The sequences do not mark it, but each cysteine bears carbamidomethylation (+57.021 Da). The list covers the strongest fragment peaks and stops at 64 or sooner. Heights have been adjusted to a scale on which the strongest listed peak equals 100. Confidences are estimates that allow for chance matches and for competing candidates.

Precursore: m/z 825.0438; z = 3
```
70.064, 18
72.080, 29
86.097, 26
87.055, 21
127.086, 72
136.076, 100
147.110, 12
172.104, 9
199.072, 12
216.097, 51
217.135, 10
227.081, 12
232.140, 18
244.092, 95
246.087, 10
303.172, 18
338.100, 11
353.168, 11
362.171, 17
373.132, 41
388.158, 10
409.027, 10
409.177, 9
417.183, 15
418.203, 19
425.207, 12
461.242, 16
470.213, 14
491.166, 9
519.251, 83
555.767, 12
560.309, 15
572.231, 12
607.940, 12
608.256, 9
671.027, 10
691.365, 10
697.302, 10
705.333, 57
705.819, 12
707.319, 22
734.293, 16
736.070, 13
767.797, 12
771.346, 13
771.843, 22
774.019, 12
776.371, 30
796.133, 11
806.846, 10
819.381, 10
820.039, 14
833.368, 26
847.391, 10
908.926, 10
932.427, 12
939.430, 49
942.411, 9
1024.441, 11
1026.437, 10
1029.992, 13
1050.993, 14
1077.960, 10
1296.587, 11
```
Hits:
1) NEEPTYVVMNGEK(+43.01)YAWTDAGR: 0.90
PTMs: carbamylation on K13 | Chemical formula: C107H157N29O37S | Calculated mass: 2472.1016 Da | Precursor error: +3.2 ppm | Share of listed intensity explained: 64% | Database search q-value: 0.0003 | Source protein: Copper-containing nitrite reductase (aniA, I3R6L2) | Residues: 230-250 | Taxon: Haloferax mediterranei | Measured neutral mass: 2472.110 Da | Order taken from the database: N1-E2, P4-Y6, G11-E12, G20-R21
Assignments:
imm(P) 70.06
imm(V) 72.08
a_1 87.06
imm(Y) 136.08
a_2 216.10
y_2 232.14
b_2 244.09
y_3 303.17
y_6++ 353.17
int. PTY 362.17
b_3 373.13
y_4 418.20
y_8++ 470.21
y_5 519.25
y_9++ 555.77
int. PTYVV 560.31
y_12-NH3++ 697.30
y_6 705.33
y_12++ 705.82
b_6 734.29
y_13++ 771.35
y_13++ M+1 771.84
y_7 776.37
precursor-NH3+++ 819.38
b_7 833.37
b_8 932.43
y_8 939.43
y_18++ 1050.99
y_11 1296.59

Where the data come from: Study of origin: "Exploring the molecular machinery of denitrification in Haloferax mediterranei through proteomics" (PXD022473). The sample was obtained from Haloferax mediterranei ATCC 33500. Sample details: strain: R-4 (ATCC 33500); material: membrane fraction (detergent micelles); genotype: wild type; treatment: anaerobic with 50 mM nitrate (denitrifying); time: 6 days anaerobic incubation; medium: 20% salt water with 0.5% yeast extract; extract: Triton X-100 solubilised membrane proteins; method: reversed-phase peptide LC, positive ESI QTOF, Auto MS/MS. Digestion of the proteins employed trypsin. MS/MS fragmentation: CID.